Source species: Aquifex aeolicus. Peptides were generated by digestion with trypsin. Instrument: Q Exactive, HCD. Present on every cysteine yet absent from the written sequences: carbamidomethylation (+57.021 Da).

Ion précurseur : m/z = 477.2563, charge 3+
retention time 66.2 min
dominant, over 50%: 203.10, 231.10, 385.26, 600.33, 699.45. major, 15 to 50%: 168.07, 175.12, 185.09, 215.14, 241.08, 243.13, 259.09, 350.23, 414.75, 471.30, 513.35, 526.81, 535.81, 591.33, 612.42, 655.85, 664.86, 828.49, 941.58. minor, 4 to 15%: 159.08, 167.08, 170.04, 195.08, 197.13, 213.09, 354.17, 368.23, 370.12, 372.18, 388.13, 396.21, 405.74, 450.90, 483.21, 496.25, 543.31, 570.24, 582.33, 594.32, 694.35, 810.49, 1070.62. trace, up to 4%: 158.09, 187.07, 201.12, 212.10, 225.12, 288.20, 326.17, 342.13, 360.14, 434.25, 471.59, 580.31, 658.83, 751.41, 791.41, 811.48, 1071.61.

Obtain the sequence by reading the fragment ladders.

Precursor m/z 477.2563 at 3+ works out to 1428.747 Da neutral mass.

Here is the y series, read from the C-terminus and starting from water plus a proton (19.018):
y1 175.12: +156.10 = R
y2 288.20: +113.08 = L/I
y3 385.26: +97.06 = P
y4 513.35: +128.09 = K
y5 612.42: +99.07 = V
y6 699.45: +87.03 = S
y7 828.49: +129.04 = E
y8 941.58: +113.09 = L/I
y9 1070.62: +129.04 = E
Going from the last y ion to the whole peptide (MH+): 359.13 = an unresolved gap

b fragments, read from the N-terminus, starting with one proton (1.007):
b2 231.10: +230.09 = a gap, perhaps E + T, or M + V
b3 360.14: +129.04 = E

What the steps support is <230.09>EELESVKPLR; they leave the rest open. Read L as L or I.

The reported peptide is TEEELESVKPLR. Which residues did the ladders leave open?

Gap 230.09 -> TE (230.090)
Whole peptide: calculated 1428.746 Da, measured 1428.747.

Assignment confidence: 99%
Assigned peaks: y1 175.12, y2 288.20, y3 385.26, y4 513.35, y5 612.42, y6 699.45, y6++ 350.23, y7 828.49, y7++ 414.75, y8 941.58, y8++ 471.30, y9 1070.62, y9++ 535.81, y10++ 600.33, y11++ 664.86, b2 231.10, b3 360.14, y1-NH3 158.09, y3-NH3 368.23, y7-H2O 810.49, y7-H2O++ 405.74, y9-H2O++ 526.81, y10-H2O++ 591.33, y11-H2O++ 655.85, b2-H2O 213.09, b3-H2O 342.13, a2 203.10, internal EL-CO 215.14, internal EL-H2O 225.12, internal EE-H2O 241.08, internal EL 243.13, internal EE 259.09, internal EEL-H2O 354.17, internal EEE-H2O 370.12, internal EEL 372.18, internal EEE 388.13